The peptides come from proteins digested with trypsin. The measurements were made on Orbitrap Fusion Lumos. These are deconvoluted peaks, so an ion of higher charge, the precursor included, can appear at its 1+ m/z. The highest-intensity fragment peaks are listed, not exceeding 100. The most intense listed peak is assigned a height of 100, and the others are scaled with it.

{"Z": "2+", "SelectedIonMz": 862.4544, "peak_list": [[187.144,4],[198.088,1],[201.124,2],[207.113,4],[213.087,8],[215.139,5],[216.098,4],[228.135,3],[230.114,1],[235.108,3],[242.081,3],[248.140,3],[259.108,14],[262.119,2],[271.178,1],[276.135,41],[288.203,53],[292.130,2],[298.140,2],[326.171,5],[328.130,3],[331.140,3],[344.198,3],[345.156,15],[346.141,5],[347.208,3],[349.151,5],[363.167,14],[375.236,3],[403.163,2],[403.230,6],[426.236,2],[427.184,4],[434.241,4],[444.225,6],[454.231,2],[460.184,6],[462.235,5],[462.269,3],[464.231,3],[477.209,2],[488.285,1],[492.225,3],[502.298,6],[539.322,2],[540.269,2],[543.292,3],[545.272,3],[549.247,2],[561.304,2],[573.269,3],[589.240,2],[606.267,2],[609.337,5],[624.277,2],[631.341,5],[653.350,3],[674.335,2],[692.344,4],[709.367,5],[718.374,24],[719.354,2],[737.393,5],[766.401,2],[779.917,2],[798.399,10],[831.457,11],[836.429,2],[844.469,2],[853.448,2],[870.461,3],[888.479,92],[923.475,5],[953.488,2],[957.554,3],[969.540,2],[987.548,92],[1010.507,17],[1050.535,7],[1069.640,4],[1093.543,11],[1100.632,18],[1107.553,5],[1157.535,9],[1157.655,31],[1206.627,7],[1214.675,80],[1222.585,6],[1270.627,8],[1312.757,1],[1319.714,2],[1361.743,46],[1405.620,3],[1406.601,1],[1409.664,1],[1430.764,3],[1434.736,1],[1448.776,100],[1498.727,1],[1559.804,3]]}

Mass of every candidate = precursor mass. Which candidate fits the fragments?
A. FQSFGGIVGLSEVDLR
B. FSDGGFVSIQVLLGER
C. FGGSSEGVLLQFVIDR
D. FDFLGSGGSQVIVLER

Best fit: A

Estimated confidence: 0.99
Fragment assignments: 198.09 [internal QS-H2O]; 201.12 [internal LS]; 207.11 [internal SF-CO]; 216.10 [internal QS]; 228.14 [internal GGI]; 235.11 [internal SF]; 248.14 [a2]; 259.11 [b2-NH3]; 262.12 [internal FGG]; 271.18 [y2-NH3]; 276.14 [b2]; 288.20 [y2]; 292.13 [internal SFG]; 345.16 [b3-H2O]; 346.14 [b3-NH3]; 349.15 [internal SFGG]; 363.17 [b3]; 403.23 [y3]; 492.23 [b4-H2O]; 502.30 [y4]; 549.25 [b5-H2O]; 606.27 [b6-H2O]; 624.28 [b6]; 631.34 [y5]; 718.37 [y6]; 719.35 [b7-H2O]; 779.92 [y15-H2O 2+]; 831.46 [y7]; 836.43 [b8]; 853.45 [precursor-H2O 2+]; 870.46 [y8-H2O]; 888.48 [y8]; 969.54 [y9-H2O]; 987.55 [y9]; 1100.63 [y10]; 1157.66 [y11]; 1214.68 [y12]; 1361.74 [y13]; 1430.76 [y14-H2O]; 1448.78 [y14]; 1559.80 [y15-NH3]